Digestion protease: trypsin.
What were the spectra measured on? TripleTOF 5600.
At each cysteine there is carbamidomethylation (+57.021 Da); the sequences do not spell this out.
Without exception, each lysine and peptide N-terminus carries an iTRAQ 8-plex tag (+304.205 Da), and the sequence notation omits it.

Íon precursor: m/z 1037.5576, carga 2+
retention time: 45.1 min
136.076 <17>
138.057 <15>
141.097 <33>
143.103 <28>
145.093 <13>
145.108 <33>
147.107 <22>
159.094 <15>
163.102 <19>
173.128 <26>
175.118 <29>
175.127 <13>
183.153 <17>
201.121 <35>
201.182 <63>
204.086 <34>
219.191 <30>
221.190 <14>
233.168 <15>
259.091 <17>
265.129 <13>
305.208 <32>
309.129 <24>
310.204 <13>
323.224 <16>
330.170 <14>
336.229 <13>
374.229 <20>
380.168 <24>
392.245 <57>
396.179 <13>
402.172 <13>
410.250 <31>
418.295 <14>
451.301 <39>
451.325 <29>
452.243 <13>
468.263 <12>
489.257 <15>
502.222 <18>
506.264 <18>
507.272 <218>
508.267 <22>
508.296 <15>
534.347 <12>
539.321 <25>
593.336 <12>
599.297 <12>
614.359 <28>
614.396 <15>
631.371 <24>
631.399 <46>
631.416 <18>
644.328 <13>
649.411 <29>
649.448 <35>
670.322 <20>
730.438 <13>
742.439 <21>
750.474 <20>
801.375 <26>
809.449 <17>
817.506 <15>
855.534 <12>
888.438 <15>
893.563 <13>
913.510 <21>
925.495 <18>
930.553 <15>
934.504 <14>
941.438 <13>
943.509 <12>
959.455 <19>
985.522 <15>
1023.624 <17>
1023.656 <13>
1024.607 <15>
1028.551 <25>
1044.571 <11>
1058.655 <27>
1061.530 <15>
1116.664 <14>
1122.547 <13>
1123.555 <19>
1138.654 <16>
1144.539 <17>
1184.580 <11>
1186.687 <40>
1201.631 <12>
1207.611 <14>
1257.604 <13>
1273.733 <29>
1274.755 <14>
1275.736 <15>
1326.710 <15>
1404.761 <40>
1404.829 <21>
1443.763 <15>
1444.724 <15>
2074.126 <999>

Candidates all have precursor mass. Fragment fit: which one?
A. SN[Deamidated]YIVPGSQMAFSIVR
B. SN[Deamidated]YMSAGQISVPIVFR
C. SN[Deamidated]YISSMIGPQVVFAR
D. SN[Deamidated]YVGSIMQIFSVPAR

Best fit: B

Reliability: 0.99
Labelled peaks: 136.076 Imm-Y | 175.118 y1 | 392.245 b1 | 489.257 b2-H2O | 507.272 b2 | 534.347 y4 | 614.359 y5-NH3 | 631.399 y5 | 670.322 b3 | 801.375 b4 | 817.506 y7 | 941.438 b6-H2O | 959.455 b6 | 1028.551 parent-H2O(2+) | 1058.655 y9 | 1144.539 b8 | 1186.687 y11 | 1257.604 b9 | 1273.733 y12 | 1404.761 y13